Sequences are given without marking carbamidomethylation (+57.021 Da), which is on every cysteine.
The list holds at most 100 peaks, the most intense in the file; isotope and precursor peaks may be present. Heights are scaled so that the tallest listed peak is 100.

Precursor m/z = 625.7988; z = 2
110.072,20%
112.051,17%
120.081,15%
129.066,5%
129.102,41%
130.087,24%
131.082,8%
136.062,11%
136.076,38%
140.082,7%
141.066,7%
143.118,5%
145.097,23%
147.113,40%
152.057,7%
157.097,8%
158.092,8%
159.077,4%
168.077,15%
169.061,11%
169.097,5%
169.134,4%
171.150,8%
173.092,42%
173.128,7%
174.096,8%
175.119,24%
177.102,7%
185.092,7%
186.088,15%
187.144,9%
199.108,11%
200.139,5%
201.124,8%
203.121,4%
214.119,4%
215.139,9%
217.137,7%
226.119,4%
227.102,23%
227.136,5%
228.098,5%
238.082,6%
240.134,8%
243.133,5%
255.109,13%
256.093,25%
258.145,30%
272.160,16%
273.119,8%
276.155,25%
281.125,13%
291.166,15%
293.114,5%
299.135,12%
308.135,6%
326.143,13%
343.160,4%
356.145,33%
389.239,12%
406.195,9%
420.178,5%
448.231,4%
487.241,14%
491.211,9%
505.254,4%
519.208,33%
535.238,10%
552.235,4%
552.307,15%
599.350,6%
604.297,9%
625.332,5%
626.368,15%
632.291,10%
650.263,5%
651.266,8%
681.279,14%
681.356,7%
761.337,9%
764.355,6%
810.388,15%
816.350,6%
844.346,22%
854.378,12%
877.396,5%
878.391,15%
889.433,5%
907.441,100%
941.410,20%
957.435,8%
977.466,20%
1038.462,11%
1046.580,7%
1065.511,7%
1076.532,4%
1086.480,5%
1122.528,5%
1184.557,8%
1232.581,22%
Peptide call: QGSAPEEYIEK, 0.99
PTMs: none | Formula: C54H83N13O21 | Calculated monoisotopic mass: 1249.5826 Da | Explained intensity: 48% | Cleavages seen: 9 of 10 | Precursor neutral mass: 1249.583 Da | Order not shown by the fragments: none
Peak assignments:
mz,ion
129.102,y1-H2O
130.087,y1-NH3
136.076,immonium Y
147.113,y1
158.092,a2
168.077,b2-H2O
169.061,b2-NH3
186.088,b2
255.109,b3-H2O
256.093,b3-NH3
258.145,y2-H2O
273.119,b3
276.155,y2
326.143,b4-H2O
356.145,int(PEE)
389.239,y3
406.195,int(EYI)
519.208,int(PEEY)
535.238,int(EEYI)
552.307,y4
632.291,int(PEEYI)
681.279,b7-H2O
761.337,int(PEEYIE)
810.388,y6
844.346,b8-H2O
889.433,y7-H2O
907.441,y7
957.435,b9-H2O
1065.511,y9
1086.480,b10-H2O
1122.528,y10

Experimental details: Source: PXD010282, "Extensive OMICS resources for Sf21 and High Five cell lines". The study's record names Spodoptera frugiperda and Trichoplusia ni. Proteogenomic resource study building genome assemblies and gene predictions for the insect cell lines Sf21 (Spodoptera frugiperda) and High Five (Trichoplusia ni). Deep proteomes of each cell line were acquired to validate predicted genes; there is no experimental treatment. Conditions of this sample: strain: Sf21; material: cells; extract: tryptic peptides, high pH reversed-phase prefractionated; method: MaxQuant Andromeda peak list, HCD FTMS. Digestion enzyme: trypsin. Note that fragments of known charge are reported as if singly charged.